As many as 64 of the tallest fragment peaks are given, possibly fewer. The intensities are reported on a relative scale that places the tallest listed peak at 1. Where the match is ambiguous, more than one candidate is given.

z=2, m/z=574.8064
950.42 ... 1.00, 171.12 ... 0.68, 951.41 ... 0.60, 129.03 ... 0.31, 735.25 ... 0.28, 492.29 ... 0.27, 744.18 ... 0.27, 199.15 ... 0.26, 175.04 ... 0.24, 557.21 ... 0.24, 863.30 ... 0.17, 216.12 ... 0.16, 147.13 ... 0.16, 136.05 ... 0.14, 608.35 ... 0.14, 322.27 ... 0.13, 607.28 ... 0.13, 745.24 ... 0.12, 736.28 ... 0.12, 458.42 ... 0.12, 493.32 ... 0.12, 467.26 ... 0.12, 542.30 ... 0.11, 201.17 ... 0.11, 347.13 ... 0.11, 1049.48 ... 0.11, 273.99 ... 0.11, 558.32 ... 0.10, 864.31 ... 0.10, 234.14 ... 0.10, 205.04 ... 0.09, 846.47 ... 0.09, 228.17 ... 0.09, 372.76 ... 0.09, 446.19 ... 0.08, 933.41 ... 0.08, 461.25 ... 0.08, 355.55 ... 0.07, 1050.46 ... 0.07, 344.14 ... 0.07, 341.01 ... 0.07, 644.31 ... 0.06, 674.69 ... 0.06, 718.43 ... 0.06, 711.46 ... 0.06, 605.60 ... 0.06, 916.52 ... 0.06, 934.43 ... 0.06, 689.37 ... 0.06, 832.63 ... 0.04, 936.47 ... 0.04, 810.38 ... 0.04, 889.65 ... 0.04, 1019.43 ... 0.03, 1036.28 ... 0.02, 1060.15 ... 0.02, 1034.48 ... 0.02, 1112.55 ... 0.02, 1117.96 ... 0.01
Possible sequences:
1) VVSQQDGIFR [99%]
Modified residues: none | Calculated mass: 1147.5986 Da | Backbone bonds with an ion: 8 of 9 | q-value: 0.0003
Interpreted peaks:
a2	171.12
y1	175.04
b2	199.15
y2	322.27
y4	492.29
y4 isotope	493.32
b5	542.30
y5	607.28
y6-NH3	718.43
y6	735.25
y6 isotope	736.28
b8-NH3	810.38
y7-NH3	846.47
y7	863.30
y7 isotope	864.31
y8-NH3	933.41
y8-NH3 isotope	934.43
y8	950.42
y8 isotope	951.41
y9	1049.48
y9 isotope	1050.46

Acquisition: Species: Xenopus laevis. Sample conditions: material: egg extract; extract: biotinylated H3.3 N-terminal tail peptide pull-down, streptavidin beads. Protease for the digest: trypsin. How were the spectra acquired? On Orbitrap Fusion, using HCD. The fragment scans are low resolution (about ±0.5 m/z).